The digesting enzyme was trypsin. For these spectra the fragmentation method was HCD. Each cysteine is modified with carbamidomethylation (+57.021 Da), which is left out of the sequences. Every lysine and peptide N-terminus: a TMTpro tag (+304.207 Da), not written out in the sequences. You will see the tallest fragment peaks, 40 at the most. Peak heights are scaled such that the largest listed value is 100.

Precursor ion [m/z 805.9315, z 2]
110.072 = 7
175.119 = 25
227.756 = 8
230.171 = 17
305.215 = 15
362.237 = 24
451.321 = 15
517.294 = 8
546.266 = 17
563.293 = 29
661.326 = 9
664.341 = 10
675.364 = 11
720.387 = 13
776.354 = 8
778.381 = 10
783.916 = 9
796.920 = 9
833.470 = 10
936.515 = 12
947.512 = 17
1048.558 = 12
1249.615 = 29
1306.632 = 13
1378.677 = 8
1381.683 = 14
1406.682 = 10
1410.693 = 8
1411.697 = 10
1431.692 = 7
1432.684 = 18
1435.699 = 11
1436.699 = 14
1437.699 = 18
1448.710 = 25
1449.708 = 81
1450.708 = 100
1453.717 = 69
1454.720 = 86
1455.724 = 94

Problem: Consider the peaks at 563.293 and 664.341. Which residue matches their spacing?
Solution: Observed difference: 101.048. Matching residue: threonine (T). Residue mass: 101.048.

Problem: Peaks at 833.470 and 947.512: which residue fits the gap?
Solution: It works out to 114.042, which fits asparagine (N) (residue mass 114.043).

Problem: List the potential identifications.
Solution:
1. GPSSSLNTPGSFR | 99%

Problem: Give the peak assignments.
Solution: y1 at 175.119 | y5 at 563.293 | y6 at 664.341 | y7 at 778.381 | y12 at 1249.615 | b1 at 362.237 | b5 at 720.387 | b6 at 833.470 | b7 at 947.512 | b8 at 1048.558 | y5-17 at 546.266 | precursor-18^2+ at 796.920 | cleaved tag at 305.215

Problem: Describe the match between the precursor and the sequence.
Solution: Compared with the calculated m/z (805.9265), the error amounts to +6.2 ppm.

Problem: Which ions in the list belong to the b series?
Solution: b1, b5, b6, b7 and b8.